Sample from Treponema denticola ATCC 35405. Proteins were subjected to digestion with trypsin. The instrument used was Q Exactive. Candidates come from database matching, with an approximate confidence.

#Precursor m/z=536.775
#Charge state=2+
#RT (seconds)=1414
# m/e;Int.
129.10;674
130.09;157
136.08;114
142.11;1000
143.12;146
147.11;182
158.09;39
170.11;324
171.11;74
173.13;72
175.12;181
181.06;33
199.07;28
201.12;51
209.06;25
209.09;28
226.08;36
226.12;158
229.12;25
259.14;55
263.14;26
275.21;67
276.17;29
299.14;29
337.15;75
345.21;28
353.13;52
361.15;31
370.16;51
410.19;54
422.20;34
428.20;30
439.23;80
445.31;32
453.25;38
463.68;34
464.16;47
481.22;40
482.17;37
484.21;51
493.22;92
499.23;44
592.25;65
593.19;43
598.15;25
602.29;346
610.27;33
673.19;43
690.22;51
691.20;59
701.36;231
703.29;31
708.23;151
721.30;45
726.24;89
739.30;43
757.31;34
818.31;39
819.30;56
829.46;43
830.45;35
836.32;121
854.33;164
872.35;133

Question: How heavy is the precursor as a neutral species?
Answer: Neutral mass: 1071.535 Da; formula: (m/z − 1.00728) × 2.

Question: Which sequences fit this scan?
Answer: ENKVYYTR
Probability correct: 0.99

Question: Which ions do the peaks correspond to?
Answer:
175.12 → y1
276.17 → y2
439.23 → y3
602.29 → y4
701.36 → y5
829.46 → y6
158.09 → y1-NH3
259.14 → y2-NH3
422.20 → y3-NH3
226.08 → b2-H2O
453.25 → b4-H2O
136.08 → imm Y